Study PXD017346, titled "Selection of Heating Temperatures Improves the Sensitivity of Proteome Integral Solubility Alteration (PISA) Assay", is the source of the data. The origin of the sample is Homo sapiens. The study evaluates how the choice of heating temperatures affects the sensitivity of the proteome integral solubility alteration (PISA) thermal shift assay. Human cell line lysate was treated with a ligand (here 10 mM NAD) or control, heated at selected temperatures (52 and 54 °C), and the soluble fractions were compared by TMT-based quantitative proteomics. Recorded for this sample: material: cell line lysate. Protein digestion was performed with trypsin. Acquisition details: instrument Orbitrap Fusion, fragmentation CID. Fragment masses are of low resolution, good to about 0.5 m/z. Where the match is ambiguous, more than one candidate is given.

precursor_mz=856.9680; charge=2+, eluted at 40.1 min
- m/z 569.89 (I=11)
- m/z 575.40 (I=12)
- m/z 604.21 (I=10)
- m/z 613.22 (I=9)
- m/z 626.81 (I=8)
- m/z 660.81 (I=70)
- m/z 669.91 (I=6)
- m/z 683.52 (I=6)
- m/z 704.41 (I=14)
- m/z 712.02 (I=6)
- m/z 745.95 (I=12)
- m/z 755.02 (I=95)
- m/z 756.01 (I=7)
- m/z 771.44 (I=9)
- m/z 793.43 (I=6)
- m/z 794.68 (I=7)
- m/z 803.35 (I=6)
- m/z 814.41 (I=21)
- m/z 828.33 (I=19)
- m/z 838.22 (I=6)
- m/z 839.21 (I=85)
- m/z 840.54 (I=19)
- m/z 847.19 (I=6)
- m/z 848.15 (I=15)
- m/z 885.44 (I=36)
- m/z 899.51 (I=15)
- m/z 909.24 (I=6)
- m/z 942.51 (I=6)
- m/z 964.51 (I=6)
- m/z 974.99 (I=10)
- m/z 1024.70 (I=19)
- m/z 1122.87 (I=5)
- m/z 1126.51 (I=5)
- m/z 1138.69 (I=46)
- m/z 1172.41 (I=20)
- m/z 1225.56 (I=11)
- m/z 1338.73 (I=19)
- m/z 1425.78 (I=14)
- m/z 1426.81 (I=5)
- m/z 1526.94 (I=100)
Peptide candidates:
1. [TMT6plex]-DLENLAGPVSLSTPA - 99%
Modified residues: a TMT 6/10/11-plex tag on the N-terminus; Formula: C72[13C]4H126N17[15N]O26; Theoretical neutral mass: 1711.9195 Da; Error: +1.1 ppm; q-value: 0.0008; Taxon: Homo sapiens; Precursor neutral mass: 1711.921 Da; Stretches of unproven order: D1-E3, N4-L5, P8-V9, P14-A15
Labelled peaks:
y6 575.40
b4-H2O 683.52
y8 771.44
b5 814.41
y9 828.33
precursor-H2O 2+ 848.15
b6 885.44
y10 899.51
b7 942.51
y12 1126.51
b9 1138.69
b10 1225.56
b11 1338.73
b12 1425.78
b12 M+1 1426.81
b13 1526.94